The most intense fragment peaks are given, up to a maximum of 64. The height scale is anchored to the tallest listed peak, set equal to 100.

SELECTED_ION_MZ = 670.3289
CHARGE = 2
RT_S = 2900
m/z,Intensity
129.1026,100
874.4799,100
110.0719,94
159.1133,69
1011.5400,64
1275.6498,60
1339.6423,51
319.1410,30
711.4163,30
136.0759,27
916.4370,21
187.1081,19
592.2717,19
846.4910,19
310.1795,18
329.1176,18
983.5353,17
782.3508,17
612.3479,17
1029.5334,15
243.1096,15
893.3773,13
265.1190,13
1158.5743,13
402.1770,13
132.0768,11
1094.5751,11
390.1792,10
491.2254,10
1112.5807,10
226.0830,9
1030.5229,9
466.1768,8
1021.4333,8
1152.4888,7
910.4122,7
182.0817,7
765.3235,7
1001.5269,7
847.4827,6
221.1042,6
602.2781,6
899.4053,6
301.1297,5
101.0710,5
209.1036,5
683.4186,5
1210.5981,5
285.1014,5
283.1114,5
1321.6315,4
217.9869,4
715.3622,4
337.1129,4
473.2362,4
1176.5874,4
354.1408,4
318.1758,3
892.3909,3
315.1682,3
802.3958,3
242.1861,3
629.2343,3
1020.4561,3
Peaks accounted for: {"874.4799": "b7+", "110.0719": "imm. H", "1011.5400": "b8+", "1339.6423": "precursor+", "711.4163": "b6+", "136.0759": "imm. Y", "592.2717": "y9++", "846.4910": "a7+", "329.1176": "y2+", "612.3479": "b5+", "265.1190": "y2-CH4SO+", "1158.5743": "b9+", "402.1770": "y3-CH4SO+", "1094.5751": "b9-CH4SO+", "466.1768": "y3+", "182.0817": "y1+", "683.4186": "a6+", "629.2343": "y4+"}
Sequences that fit:
  RLVNEVYHM(ox)Y (very high, 99%)
Mods: oxidation on M9; Formula: C60H90N16O17S; Mass error: +3.1 ppm; Matched intensity: 46%; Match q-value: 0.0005; Organism: Homo sapiens; Residues whose order the peaks leave open: L2-E5

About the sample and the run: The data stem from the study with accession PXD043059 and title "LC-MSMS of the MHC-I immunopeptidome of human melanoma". This sample is of Homo sapiens origin. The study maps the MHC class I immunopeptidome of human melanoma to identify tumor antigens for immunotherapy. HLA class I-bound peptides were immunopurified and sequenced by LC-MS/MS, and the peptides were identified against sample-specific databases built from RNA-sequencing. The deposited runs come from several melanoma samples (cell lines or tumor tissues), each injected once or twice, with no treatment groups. Conditions of this sample: extract: MHC class I immunoprecipitated peptides. The analysis was done without digesting the sample with a protease. Acquisition was done on orbitrap.